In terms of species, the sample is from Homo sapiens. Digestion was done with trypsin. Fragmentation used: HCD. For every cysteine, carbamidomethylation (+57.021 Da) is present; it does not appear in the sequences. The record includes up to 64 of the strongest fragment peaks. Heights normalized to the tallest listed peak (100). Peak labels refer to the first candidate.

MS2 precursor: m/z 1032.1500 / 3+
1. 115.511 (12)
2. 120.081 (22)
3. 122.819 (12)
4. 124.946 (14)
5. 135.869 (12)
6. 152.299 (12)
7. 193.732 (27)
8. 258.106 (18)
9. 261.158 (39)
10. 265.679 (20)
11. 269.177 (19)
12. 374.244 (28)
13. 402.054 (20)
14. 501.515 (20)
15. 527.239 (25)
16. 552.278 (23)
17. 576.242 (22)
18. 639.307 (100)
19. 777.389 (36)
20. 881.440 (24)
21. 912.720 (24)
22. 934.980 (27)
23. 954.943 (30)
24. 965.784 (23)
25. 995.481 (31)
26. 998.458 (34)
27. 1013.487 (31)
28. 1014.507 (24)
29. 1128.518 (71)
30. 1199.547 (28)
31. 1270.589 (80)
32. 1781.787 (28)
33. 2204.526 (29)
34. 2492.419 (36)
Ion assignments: [(120.081, "immonium F"), (258.106, "internal-QE"), (261.158, "b2"), (374.244, "b3"), (552.278, "y5"), (639.307, "y6"), (881.440, "b7"), (995.481, "b8"), (1013.487, "y10"), (1128.518, "y11"), (1199.547, "y12"), (1270.589, "y13")]
ID: FLLYTNENPNNFQEVAADSSSISGSNFK at M+1 (45%); else FLLYTNENPNN[Deamidated]FQEVAADSSSISGSNFK (15%); else FLLYTNENPN[Deamidated]NFQEVAADSSSISGSNFK (15%); else FLLYTNENPNNFQ[Deamidated]EVAADSSSISGSNFK (10%)
From protein: Pancreatic triacylglycerol lipase (PNLIP, P16233) | Position in protein: 55-82 | Neutral mass: 3093.428 Da (M+1 peak)